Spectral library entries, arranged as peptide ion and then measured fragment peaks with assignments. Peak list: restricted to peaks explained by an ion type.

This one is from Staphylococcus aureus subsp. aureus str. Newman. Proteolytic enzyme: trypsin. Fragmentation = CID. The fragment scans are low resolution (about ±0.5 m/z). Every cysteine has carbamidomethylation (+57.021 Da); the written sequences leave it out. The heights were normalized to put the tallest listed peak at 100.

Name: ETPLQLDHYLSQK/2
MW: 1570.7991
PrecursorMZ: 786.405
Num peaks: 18
362.3 9 y3
475.4 4 y4
551.5 3 b5-H2O
566.3 6 y9^2
638.5 8 y5
662.7 14 y11-H2O^2
664.3 5 b6-H2O
671.5 100 y11^2
722.2 8 y12^2
775.5 11 y6
777.5 95 precursor-H2O^2
890.5 14 y7
1003.6 20 y8
1131.7 11 y9
1192.8 7 b10-H2O
1210.8 9 b10
1297.8 4 b11
1407.9 4 b12-H2O
Conf.: almost certain

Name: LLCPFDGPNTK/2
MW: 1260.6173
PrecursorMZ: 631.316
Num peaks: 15
199.2 3 a2
227.2 4 b2
387.2 22 b3
459.3 3 y4
509.4 9 y9-H2O^2
516.3 14 y5
518.3 100 y9^2
575.0 3 y10^2
613.3 18 b5-H2O or y6-H2O
622.1 15 precursor-H2O^2
746.5 7 b6
778.5 3 y7
857.6 2 y8-H2O
875.5 88 y8
1035.6 24 y9
Conf.: almost certain